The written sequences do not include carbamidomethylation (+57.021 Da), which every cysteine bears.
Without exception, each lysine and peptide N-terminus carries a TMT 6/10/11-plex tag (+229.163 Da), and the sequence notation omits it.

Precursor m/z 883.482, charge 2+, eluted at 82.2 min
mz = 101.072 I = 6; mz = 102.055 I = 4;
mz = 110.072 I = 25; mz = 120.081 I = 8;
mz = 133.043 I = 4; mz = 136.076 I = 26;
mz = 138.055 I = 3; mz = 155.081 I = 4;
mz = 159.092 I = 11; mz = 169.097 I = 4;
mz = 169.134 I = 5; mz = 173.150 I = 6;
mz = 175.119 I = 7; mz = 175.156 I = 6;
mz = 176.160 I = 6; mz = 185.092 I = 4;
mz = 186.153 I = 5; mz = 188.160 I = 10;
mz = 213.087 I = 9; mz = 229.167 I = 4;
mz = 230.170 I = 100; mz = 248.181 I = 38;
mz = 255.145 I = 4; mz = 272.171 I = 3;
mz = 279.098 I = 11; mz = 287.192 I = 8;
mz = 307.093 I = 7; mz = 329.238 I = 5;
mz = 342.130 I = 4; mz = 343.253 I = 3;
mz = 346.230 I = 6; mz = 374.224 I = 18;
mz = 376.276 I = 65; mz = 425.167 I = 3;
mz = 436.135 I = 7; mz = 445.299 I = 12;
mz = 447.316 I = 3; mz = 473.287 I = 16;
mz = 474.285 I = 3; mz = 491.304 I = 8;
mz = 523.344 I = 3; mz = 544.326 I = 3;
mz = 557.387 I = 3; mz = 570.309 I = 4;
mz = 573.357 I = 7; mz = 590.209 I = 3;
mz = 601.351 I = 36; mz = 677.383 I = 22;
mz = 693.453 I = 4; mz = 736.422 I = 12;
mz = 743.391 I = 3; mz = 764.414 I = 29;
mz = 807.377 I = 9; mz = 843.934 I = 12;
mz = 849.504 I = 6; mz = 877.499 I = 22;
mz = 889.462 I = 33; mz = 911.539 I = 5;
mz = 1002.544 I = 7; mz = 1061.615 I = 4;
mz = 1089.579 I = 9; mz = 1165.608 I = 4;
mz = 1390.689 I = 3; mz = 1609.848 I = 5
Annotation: 376.276 is y1 | 491.304 is y2 | 677.383 is y3 | 889.462 is y5 | 1002.544 is y6 | 1165.608 is y7 | 287.192 is b1 | 374.224 is b2 | 473.287 is b3 | 601.351 is b4 | 764.414 is b5 | 877.499 is b6 | 1089.579 is b8 | 1390.689 is b10 | 346.230 is a2 | 445.299 is a3 | 573.357 is a4 | 736.422 is a5 | 849.504 is a6 | 185.092 is int. PD-CO | 213.087 is int. PD | 101.072 is imm(Q) | 136.076 is imm(Y) | 159.092 is imm(W) | 230.170 is cleaved tag
Sequence: GSVQYLPDWDK (prob. 99%)
Modifications: only the fixed ones
Elemental formula: C76[13C]8H126N16[15N]2O23
Share of listed intensity explained: 66%
Source protein: Fetuin-B (FETUB, Q58D62)
Taxon: Bos taurus
Measured neutral mass: 1764.949 Da

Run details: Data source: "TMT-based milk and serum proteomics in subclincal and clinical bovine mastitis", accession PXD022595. In terms of species, the sample is from Bos taurus. Digest: trypsin. The peptides were measured on Q Exactive.